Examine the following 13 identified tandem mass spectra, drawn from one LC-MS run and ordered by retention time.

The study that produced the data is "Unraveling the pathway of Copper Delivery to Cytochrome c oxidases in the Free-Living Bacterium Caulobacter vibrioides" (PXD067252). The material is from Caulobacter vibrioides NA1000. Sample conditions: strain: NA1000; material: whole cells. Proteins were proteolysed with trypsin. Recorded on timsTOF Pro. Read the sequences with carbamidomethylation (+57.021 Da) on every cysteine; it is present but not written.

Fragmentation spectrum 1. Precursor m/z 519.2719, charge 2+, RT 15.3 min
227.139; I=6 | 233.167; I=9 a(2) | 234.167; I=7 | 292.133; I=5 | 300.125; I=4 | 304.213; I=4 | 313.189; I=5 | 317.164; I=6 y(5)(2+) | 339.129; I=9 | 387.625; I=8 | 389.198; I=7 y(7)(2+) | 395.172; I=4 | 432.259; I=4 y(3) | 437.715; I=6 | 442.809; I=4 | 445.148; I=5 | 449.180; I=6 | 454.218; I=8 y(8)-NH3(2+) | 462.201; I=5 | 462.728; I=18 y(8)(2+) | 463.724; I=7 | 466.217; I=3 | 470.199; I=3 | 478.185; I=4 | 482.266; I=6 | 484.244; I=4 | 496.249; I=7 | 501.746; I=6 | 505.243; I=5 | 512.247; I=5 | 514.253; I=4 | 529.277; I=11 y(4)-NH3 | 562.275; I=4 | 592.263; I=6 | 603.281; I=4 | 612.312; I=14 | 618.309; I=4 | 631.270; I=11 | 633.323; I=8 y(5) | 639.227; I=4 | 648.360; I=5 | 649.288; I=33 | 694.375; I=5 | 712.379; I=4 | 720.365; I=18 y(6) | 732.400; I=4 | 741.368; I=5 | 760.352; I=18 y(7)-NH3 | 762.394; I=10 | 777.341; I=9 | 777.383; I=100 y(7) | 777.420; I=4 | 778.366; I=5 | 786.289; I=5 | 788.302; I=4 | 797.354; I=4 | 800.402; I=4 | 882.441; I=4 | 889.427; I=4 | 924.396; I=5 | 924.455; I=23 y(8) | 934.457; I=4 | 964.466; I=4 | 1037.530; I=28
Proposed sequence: LFGSSNERK
Confidence in the match: very high, 99%

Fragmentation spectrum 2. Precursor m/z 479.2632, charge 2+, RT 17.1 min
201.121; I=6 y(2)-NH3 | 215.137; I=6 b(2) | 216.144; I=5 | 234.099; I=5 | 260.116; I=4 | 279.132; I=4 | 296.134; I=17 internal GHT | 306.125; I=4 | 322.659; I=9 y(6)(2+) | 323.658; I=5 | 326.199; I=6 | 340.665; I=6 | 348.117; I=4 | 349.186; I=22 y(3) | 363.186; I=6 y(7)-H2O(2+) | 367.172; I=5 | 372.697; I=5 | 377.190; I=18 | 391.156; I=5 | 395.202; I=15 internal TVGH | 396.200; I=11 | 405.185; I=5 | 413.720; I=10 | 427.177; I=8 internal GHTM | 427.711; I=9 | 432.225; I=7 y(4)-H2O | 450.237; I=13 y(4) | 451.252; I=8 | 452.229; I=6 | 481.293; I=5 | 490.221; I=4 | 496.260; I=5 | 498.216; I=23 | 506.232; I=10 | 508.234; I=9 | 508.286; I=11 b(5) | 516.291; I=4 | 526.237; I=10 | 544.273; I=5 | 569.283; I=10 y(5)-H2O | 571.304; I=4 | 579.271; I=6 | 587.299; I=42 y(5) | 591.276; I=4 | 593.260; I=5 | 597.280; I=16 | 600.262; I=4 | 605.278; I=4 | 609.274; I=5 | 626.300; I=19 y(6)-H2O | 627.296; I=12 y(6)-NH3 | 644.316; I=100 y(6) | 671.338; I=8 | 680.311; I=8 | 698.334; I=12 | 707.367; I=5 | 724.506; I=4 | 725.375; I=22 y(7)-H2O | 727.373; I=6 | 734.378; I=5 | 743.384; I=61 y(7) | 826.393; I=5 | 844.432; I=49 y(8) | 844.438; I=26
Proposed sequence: LTVGHTMAK
Confidence in the match: very high, 99%

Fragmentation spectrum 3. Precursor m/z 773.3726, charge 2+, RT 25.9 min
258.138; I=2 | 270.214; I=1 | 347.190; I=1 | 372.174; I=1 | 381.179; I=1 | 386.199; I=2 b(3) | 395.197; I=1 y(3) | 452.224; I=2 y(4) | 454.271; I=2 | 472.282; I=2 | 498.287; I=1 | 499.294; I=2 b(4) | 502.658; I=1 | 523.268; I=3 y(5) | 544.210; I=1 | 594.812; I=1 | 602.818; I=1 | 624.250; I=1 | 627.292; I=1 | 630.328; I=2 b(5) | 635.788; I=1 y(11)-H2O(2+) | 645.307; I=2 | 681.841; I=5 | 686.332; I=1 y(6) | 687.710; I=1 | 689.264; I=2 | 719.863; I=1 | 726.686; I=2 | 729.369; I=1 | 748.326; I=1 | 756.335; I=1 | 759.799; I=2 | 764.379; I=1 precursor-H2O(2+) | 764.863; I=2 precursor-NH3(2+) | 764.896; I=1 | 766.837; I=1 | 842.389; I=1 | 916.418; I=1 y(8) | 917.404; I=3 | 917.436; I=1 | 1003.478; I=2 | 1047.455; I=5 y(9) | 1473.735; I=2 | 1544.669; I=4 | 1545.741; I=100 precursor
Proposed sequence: KEQIMETYAGYGR
Confidence in the match: high, 90%

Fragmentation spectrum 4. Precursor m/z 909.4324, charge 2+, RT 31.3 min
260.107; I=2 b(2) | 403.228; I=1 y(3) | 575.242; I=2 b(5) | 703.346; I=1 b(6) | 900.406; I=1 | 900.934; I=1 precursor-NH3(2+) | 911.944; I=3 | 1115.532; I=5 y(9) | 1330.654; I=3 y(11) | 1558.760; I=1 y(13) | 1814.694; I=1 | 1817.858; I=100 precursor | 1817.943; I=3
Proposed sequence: MQIDSKPEELDEIDR
Confidence in the match: high, 90%

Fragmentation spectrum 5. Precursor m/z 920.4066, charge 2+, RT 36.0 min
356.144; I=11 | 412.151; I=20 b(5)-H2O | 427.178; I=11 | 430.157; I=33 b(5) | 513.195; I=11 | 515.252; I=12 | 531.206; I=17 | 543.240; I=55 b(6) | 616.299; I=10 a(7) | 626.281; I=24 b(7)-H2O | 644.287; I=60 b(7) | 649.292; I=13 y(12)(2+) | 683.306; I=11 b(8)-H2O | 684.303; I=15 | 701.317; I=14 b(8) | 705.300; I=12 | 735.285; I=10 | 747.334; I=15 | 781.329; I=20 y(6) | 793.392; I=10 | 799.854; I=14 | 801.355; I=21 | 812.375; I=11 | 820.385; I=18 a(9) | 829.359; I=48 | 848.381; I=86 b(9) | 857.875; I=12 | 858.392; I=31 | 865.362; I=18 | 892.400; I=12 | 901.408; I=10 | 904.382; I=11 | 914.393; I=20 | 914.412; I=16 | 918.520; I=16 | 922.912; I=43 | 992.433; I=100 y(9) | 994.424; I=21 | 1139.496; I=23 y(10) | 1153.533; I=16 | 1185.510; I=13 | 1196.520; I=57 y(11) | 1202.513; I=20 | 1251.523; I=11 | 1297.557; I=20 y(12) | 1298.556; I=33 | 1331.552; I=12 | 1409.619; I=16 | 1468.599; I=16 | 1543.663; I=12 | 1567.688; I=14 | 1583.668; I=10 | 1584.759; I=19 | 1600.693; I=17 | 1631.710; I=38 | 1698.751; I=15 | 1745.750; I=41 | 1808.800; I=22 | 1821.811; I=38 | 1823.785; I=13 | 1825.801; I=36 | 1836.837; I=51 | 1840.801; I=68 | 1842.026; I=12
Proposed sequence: GDDAALTGFPGGPYDACR
Confidence in the match: high, 90%

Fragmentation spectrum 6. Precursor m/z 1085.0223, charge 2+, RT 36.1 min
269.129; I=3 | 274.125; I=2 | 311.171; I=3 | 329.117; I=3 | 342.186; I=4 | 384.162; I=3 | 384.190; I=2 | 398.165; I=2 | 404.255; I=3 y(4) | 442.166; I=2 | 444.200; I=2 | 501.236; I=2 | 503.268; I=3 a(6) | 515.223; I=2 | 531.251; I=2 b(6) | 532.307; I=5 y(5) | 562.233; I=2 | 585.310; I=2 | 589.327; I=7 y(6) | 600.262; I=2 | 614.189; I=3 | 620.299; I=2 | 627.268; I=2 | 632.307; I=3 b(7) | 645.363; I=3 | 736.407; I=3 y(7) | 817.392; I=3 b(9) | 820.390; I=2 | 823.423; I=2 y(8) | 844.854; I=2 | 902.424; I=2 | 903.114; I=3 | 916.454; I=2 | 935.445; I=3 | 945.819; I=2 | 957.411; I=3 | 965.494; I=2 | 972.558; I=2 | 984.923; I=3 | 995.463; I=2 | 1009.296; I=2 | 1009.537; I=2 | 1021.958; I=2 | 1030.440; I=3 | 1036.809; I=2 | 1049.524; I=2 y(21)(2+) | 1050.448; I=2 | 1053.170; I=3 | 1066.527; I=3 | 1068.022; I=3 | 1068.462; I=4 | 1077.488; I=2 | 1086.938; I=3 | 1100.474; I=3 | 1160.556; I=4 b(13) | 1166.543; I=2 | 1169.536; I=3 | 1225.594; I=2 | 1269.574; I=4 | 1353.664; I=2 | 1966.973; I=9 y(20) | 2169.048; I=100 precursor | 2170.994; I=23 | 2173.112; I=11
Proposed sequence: AMVGATTQGGASQWSFGQTVGK
Confidence in the match: high, 90%

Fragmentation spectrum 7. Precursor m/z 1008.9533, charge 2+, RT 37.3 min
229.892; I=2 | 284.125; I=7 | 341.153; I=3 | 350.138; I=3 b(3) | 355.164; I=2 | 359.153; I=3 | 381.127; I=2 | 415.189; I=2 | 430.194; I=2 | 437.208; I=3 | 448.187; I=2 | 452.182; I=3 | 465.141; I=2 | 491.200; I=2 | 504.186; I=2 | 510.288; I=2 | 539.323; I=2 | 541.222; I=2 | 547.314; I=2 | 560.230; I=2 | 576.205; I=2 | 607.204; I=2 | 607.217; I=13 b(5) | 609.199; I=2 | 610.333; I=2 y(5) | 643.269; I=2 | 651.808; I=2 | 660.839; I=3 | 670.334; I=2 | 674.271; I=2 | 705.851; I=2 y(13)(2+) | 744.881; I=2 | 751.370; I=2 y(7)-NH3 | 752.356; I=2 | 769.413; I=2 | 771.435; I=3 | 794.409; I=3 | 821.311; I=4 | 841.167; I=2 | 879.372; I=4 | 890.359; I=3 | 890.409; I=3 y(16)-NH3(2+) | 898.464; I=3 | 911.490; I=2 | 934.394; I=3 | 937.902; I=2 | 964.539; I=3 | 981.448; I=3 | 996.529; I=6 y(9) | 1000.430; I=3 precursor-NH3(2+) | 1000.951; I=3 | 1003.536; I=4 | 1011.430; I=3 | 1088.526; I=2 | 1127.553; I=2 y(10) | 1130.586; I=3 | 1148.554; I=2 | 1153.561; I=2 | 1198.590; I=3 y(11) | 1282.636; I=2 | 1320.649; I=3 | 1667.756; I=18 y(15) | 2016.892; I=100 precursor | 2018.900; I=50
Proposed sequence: YGEPCPDAMVESALNHAR
Confidence in the match: high, 90%

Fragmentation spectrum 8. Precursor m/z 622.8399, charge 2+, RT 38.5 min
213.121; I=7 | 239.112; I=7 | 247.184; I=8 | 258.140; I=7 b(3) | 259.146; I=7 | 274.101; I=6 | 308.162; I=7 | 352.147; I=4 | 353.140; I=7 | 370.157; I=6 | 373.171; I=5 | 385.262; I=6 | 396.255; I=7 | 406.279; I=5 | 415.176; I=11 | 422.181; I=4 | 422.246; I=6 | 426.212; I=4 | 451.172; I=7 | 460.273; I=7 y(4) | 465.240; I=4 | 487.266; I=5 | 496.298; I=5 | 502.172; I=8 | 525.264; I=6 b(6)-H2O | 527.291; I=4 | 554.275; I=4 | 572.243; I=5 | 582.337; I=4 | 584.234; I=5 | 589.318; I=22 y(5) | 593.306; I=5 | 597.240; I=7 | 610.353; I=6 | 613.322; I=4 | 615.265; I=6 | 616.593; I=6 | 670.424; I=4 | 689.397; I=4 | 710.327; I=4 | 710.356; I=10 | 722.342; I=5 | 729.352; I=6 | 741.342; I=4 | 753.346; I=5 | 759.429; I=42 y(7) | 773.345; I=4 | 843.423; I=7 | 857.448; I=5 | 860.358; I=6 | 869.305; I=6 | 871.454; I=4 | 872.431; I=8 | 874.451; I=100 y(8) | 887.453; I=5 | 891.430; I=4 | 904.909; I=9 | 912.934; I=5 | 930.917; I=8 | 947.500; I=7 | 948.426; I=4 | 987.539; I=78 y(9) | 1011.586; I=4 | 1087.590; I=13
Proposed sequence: SAVIDGLEAELK
Confidence in the match: high, 90%

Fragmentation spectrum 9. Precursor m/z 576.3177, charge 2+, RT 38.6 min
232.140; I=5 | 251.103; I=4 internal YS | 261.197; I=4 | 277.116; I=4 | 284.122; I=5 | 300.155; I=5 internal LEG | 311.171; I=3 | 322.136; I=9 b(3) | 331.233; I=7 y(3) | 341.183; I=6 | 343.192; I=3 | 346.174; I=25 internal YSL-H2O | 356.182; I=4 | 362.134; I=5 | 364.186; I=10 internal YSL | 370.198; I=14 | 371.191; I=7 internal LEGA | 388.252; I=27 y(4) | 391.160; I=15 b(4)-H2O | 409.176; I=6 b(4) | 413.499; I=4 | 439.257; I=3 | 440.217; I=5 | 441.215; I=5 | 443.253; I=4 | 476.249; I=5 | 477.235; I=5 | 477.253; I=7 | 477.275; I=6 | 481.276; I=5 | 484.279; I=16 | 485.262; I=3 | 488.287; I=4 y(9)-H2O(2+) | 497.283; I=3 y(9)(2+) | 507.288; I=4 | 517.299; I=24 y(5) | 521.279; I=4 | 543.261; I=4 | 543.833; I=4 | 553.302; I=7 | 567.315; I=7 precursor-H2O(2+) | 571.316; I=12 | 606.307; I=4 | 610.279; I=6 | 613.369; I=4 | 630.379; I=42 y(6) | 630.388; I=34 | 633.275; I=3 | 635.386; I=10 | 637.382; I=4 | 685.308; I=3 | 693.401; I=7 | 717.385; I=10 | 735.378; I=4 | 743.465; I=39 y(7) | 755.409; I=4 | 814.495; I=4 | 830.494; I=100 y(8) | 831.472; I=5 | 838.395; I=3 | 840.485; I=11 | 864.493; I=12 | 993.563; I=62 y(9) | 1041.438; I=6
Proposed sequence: SAYSLLEGAIK
Confidence in the match: very high, 99%

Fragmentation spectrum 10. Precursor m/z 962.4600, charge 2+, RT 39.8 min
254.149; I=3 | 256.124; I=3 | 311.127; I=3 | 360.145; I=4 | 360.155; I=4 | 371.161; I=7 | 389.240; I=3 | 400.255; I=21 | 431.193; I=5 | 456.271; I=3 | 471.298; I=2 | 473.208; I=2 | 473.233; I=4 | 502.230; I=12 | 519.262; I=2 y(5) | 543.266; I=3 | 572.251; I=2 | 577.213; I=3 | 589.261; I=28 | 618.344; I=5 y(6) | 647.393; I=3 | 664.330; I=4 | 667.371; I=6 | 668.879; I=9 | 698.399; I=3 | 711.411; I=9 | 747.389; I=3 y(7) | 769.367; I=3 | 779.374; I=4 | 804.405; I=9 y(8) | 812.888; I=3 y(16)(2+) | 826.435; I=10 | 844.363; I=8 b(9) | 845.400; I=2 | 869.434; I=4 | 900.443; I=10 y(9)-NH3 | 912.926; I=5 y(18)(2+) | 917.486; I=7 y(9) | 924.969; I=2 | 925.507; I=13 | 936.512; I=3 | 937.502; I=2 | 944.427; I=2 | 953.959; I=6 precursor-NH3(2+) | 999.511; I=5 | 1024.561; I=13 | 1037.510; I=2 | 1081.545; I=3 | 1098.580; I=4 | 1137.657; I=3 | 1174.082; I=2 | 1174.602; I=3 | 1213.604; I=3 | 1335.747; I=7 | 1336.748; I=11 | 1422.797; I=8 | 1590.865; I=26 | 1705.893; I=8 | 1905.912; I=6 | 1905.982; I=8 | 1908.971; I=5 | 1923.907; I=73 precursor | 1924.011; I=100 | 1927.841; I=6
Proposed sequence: VAEGSGEDVYLGEVMAAAR
Confidence in the match: high, 90%
Another precursor seems to contribute: FADPASPTLVVDPVDPGVK (2+), giving y(4) 400.26, b(4) 431.19, b(5) 502.23, b(6) 589.26, y(8) 826.44, b(10) 999.51, b(11) 1098.58, y(11) 1137.66, b(12) 1213.60, y(13) 1335.75, y(17) 1705.89

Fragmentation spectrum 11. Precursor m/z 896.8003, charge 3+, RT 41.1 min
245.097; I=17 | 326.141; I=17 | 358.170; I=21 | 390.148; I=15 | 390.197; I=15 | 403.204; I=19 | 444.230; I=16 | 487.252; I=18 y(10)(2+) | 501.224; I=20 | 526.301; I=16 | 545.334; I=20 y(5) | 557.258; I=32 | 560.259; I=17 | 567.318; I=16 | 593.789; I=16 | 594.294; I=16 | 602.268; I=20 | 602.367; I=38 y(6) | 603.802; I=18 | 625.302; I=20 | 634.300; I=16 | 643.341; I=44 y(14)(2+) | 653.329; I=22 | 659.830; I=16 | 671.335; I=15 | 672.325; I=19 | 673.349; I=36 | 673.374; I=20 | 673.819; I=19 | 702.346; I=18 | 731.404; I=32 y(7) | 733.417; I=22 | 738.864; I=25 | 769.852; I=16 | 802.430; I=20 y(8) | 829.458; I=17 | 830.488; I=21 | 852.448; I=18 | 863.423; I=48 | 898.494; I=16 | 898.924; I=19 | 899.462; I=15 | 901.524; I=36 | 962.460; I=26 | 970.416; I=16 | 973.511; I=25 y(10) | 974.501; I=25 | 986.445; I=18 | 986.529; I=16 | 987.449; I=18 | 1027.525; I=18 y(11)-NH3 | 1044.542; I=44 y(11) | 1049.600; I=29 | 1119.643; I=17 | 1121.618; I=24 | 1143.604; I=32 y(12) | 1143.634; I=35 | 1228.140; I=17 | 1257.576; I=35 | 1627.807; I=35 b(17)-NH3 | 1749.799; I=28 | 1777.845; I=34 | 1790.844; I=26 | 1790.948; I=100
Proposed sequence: IEVFANTGSVADAQAAVANGAEGSGLLR
Confidence in the match: high, 90%

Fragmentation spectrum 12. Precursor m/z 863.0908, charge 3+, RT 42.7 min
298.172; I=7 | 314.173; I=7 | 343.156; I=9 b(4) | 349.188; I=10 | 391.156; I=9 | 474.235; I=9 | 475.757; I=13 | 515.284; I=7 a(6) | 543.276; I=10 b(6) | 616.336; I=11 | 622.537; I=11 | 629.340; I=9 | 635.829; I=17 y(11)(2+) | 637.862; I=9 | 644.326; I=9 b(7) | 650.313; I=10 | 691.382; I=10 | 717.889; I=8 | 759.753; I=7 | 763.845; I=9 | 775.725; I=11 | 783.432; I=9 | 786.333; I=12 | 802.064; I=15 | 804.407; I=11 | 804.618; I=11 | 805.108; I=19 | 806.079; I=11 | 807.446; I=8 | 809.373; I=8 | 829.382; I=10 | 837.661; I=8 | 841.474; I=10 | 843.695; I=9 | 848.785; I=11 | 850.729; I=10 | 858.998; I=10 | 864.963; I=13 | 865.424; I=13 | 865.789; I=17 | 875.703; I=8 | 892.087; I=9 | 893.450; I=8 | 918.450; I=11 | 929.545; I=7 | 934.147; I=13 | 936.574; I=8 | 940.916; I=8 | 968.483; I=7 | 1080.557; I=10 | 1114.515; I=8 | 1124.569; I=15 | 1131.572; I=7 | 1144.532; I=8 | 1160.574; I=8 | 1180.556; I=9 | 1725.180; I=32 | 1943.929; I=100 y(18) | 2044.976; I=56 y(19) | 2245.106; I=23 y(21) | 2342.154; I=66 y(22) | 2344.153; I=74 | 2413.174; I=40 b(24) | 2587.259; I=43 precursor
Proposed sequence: SSAPSLTPAGGFEDPFADFPPARPR
Confidence in the match: high, 90%

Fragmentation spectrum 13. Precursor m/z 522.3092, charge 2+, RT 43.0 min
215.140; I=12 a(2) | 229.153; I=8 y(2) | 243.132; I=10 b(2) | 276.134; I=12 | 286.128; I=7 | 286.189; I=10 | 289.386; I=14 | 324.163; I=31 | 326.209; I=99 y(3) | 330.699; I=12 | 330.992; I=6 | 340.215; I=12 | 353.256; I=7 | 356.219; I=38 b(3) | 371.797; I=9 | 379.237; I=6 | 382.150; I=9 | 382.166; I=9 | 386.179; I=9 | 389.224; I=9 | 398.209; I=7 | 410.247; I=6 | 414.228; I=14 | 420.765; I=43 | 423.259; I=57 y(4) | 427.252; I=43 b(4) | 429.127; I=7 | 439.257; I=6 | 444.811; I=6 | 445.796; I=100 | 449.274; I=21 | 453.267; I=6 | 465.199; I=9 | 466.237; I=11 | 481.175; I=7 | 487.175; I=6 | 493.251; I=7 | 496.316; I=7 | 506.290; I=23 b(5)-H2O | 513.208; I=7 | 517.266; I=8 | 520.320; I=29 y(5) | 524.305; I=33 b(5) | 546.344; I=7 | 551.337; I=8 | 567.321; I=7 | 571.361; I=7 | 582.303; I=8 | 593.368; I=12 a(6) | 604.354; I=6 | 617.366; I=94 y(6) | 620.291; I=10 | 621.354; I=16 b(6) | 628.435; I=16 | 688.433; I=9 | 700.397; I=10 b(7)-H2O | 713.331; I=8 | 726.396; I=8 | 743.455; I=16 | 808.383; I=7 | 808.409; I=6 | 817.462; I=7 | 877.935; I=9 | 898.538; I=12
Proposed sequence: EILAPPPPPL
Confidence in the match: very high, 99%